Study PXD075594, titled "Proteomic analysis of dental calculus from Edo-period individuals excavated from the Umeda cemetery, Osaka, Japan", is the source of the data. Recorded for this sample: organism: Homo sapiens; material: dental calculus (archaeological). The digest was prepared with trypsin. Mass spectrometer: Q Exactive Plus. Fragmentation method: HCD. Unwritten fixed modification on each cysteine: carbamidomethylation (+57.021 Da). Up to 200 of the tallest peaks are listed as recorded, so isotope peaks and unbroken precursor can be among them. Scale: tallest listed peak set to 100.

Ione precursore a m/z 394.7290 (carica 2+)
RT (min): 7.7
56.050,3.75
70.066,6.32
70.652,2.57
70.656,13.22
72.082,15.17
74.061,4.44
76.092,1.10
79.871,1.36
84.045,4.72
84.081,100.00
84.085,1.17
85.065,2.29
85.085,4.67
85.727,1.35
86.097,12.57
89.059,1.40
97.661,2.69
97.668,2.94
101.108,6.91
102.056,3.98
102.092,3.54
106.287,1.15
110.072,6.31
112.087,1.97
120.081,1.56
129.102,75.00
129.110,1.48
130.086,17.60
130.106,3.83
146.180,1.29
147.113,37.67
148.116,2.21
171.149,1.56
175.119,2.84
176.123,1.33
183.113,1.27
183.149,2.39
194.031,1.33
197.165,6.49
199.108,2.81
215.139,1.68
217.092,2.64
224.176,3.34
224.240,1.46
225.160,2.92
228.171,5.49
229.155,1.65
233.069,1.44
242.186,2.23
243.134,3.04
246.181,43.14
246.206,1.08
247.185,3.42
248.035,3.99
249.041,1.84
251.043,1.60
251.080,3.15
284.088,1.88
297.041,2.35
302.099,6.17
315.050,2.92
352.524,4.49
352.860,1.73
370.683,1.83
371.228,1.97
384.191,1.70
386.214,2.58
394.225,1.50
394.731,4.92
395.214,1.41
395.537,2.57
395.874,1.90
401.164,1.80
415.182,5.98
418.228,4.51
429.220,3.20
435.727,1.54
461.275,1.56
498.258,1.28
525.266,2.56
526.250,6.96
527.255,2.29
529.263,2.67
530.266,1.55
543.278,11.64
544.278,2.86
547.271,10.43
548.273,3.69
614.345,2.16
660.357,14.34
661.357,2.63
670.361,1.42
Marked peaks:
- immonium V, 72.082
- immonium E-H2O, 84.045
- immonium K-NH3, 84.081
- immonium K-NH3 M+1, 85.085
- immonium L/I, 86.097
- a1, 101.108
- immonium E, 102.056
- y1-H2O, 129.102
- y1-NH3, 130.086
- y1-H2O M+1, 130.106
- y1, 147.113
- y1 M+1, 148.116
- b2-H2O, 224.176
- b2-NH3, 225.160
- y2-H2O, 228.171
- y2-NH3, 229.155
- b2, 242.186
- y2, 246.181
- y2 M+1, 247.185
- int EGN[Deamidated]-H2O, 284.088
- int EGN[Deamidated], 302.099
- b3, 371.228
- precursor-NH3^2+, 386.214
- precursor^2+, 394.731
- int EGN[Deamidated]V, 401.164
- int LEGN[Deamidated], 415.182
- y4, 418.228
- b5-H2O, 525.266
- b5-NH3, 526.250
- b5-NH3 M+1, 527.255
- y5-H2O, 529.263
- y5-H2O M+1, 530.266
- b5, 543.278
- b5 M+1, 544.278
- y5, 547.271
- y5 M+1, 548.273
- y6, 660.357
- y6 M+1, 661.357
Best hit: KLEGN[Deamidated]VK
Confidence in the match: high, 99%
Other contenders: nothing close
PTMs: deamidation on N5 | Theoretical neutral mass: 787.4440 Da | Matched intensity: 76% | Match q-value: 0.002 | Order not shown by the fragments: G4-N5